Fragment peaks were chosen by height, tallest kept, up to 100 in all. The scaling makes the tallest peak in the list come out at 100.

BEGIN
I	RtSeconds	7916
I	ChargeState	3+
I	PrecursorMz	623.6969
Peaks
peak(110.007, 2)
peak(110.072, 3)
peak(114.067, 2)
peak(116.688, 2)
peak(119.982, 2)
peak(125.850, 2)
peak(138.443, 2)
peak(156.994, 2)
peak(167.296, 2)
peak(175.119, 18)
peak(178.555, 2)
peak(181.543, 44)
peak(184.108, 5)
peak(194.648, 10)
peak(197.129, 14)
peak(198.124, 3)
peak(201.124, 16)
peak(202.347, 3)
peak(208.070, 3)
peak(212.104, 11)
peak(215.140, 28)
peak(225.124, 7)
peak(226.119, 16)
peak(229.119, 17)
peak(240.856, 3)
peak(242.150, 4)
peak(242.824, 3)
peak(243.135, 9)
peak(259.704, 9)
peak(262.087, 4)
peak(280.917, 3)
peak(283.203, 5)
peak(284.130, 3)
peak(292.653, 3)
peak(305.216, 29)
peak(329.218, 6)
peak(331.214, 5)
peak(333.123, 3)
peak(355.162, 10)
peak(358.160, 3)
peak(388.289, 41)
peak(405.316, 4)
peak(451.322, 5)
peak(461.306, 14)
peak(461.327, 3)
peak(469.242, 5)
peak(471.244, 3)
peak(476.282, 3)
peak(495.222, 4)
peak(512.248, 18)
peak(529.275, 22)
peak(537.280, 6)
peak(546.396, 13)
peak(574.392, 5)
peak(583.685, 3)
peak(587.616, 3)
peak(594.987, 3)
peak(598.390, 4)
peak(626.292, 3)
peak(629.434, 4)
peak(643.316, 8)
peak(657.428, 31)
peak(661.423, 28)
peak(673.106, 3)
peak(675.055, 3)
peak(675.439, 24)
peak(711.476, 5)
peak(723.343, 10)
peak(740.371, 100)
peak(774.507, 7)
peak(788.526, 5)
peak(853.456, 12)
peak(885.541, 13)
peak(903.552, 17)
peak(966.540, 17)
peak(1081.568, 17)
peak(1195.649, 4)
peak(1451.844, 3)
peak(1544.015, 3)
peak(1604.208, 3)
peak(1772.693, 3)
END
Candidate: ELK(tmtpro)IDIIPNPQER
Match confidence: secure
Modified residues: a TMTpro tag on K3
Theoretical neutral mass: 1868.0692 Da
Error: -0.2 ppm
Matched intensity: 65%
Protein match: Heat shock protein HSP 90-beta (Hsp90ab1, P11499)
Position in protein: 70-82
Observed mass: 1868.069 Da
Fragment matches: y1 at 175.12; y4 at 529.28; y5 at 643.32; y6 at 740.37; y7 at 853.46; y8 at 966.54; y9 at 1081.57; b2 at 243.14; b3 at 675.44; b4 at 788.53; b5 at 903.55; y4-NH3 at 512.25; y5-NH3 at 626.29; y6-NH3 at 723.34; b2-H2O at 225.12; b3-H2O at 657.43; b3-H2O(2+) at 329.22; b5-H2O at 885.54; a2 at 215.14; internal PN-CO at 184.11; internal PQ-CO at 198.12; internal ID-CO at 201.12; internal PN at 212.10; internal PQ at 226.12; internal ID at 229.12; internal PQE at 355.16; internal LK(tmtpro) at 546.40; internal K(tmtpro)ID at 661.42; internal LK(tmtpro)ID at 774.51; tag ion at 305.22

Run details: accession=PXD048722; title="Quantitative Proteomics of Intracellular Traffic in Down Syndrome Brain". The sample analysed here came from Mus musculus. Sample details: strain: Ts65Dn x B6C3F1 offspring; material: cerebral cortex synaptic fraction; extract: Triton-insoluble synaptic fraction. Proteins were cut into peptides with trypsin. For these measurements the instrument was Orbitrap Fusion.